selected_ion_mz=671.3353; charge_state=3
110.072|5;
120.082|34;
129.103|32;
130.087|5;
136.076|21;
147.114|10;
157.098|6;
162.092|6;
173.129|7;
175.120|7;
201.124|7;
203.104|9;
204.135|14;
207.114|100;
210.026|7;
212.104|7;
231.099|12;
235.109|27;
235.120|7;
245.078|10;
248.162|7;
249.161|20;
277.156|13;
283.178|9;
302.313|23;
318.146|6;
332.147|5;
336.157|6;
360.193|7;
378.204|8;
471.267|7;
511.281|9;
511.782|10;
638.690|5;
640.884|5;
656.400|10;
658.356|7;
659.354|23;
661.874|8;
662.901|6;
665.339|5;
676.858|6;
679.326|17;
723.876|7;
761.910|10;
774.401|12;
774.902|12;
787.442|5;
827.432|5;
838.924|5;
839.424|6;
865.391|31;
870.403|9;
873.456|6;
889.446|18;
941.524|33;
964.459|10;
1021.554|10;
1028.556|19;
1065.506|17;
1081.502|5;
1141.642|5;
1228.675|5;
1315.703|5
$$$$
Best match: SFTETMSSLSPGKPWQTK - 0.99
Elemental formula: C89H138N22O29S
Monoisotopic mass: 2010.9721 Da
Error: +6.0 ppm
Matched intensity: 57%
Precursor neutral mass: 2010.984 Da
Order not fixed by the main ion series: S1-F2, P11-G12, P14-Q16
Annotation: 207.11 (a2), 120.08 (Imm-F), 941.52 (y8), 129.10 (y1-H2O), 235.11 (b2), 659.35 (y5), 1028.56 (y9), 889.45 (y16++), 774.90 (y14++ 13C), 774.40 (y14++), 231.10 (internal-TE), 147.11 (y1), 203.10 (internal-TE-CO), 283.18 (internal-PGK), 471.27 (y8++), 723.88 (y13++), 658.36 (y12++), 201.12 (internal-SL), 248.16 (y2), 173.13 (internal-SL-CO), 839.42 (y15++ 13C), 318.15 (b3-H2O), 336.16 (b3), 838.92 (y15++), 130.09 (y1-NH3), 332.15 (internal-TET), 787.44 (y6), 1228.68 (y11), 1141.64 (y10), 1315.70 (y12)

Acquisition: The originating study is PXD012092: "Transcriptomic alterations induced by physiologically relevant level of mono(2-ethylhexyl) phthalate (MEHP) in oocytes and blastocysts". Biological source: Bos taurus. The sample: material: in vitro matured oocytes (pool of 200). Digest: trypsin. Measured on Q Exactive.